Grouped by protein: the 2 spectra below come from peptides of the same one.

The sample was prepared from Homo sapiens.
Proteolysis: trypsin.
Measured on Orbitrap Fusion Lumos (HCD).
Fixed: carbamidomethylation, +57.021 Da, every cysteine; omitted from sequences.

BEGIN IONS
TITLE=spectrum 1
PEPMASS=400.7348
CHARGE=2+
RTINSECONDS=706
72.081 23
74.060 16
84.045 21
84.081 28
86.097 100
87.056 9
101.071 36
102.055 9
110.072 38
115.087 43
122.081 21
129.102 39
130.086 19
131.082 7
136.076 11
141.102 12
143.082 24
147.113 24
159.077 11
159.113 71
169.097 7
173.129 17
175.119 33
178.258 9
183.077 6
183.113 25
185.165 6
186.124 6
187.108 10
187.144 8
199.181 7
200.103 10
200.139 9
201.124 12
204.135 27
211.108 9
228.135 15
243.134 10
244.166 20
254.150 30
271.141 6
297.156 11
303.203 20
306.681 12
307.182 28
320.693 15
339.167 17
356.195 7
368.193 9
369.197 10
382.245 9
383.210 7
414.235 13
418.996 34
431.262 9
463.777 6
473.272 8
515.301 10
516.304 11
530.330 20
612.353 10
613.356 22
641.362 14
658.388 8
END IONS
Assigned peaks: y1 +K (147.113), y2 +G (204.135), y3 +V (303.203), y4 +Q (431.262), y5 +V (530.330), y6 +Q (658.388), b2 +AA (143.082), b3 +Q (271.141), y1-H2O (129.102), y1-NH3 (130.086), y2-H2O (186.124), y2-NH3 (187.108), y4-NH3 (414.235), y6-NH3 (641.362), a2 (115.087), internal QVQ (356.195), Imm-V (72.081), Imm-Q-NH3 (84.045), Imm-K-NH3 (84.081), Imm-Q (101.071)
Candidates:
  AAQVQVGK - secure, 99%

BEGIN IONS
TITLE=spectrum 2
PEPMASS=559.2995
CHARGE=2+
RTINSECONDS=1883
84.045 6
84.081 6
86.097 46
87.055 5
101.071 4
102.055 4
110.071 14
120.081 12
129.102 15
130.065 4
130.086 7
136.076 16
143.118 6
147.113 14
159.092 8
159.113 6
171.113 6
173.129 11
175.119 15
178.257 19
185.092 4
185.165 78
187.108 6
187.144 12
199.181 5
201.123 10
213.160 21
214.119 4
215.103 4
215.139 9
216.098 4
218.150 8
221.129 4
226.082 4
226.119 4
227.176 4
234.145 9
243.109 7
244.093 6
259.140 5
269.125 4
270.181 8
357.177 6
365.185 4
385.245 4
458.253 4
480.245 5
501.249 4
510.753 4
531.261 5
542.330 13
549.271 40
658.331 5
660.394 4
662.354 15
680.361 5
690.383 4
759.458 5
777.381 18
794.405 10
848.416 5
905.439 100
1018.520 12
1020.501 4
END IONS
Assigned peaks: y1 +K (147.113), y3 +SM (365.185), y5 +PS (549.271), y6 +L (662.354), y7 +D (777.381), y8 +A (848.416), y9 +G (905.439), y10 +L (1018.520), b2 +VL (213.160), b3 +G (270.181), y1-H2O (129.102), y1-NH3 (130.086), y5-H2O (531.261), y10-NH3++ (501.249), a2 (185.165), internal LG-CO (143.118), internal LG (171.113), internal PS (185.092), internal GAD (244.093), internal LGAD (357.177), Imm-K-NH3 (84.081), Imm-L/I (86.097)
Candidates:
  VLGADLPSSMK - secure, 99%

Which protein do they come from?
Treacle protein (TCOF1, Q13428).

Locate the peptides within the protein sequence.
VLGADLPSSMK (112-122), AAQVQVGK (463-470).

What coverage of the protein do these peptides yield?
Coverage by residue: 19 of 1488 (1%).